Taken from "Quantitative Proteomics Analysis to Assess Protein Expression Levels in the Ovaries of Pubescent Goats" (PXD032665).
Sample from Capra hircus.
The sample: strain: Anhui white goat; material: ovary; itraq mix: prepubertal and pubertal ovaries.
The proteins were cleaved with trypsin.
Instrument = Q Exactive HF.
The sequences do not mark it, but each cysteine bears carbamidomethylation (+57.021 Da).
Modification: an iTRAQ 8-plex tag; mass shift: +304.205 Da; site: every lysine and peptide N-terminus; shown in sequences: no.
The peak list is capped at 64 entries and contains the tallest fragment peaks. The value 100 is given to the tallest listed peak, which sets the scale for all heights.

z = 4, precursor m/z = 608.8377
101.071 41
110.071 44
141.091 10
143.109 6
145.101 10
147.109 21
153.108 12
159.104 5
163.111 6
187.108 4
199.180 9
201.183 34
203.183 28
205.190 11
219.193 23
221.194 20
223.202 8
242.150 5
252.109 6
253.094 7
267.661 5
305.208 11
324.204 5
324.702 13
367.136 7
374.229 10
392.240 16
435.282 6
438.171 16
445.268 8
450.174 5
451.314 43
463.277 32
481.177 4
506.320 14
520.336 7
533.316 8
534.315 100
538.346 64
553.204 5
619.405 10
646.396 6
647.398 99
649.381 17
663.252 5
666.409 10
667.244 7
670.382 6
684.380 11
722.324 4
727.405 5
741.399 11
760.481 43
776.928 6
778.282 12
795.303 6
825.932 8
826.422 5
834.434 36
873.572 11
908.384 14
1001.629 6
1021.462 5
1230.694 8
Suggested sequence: SAALLLQNDHNADVQSK [99%]
Modified residues: only the fixed ones
Elemental formula: C90[13C]14H174N30[15N]2O34
Monoisotopic mass: 2431.3281 Da
Mass error: -2.6 ppm
Intensity explained: 70%
Backbone bonds with an ion: 15 of 16
Precursor neutral mass: 2431.322 Da
Order taken from the database: N8-D9
Annotated peaks:
mz,ion
101.07,immonium Q
110.07,immonium H
242.15,internal LQ
252.11,internal HN
305.21,tag ion
324.70,y3-H2O++
367.14,internal NDH
374.23,y4-H2O++
392.24,b1+
435.28,a2+
438.17,internal DHNA
445.27,b2-H2O+
451.31,y1+
463.28,b2+
481.18,internal NDHN
506.32,a3+
520.34,y2-H2O+
534.32,b3+
538.35,y2+
619.41,a4+
647.40,b4+
649.38,y3-NH3+
666.41,y3+
684.38,b10++
741.40,b11++
760.48,b5+
776.93,b12++
825.93,b13-NH3++
834.43,b13++
873.57,b6+
1001.63,b7+
1230.69,b9+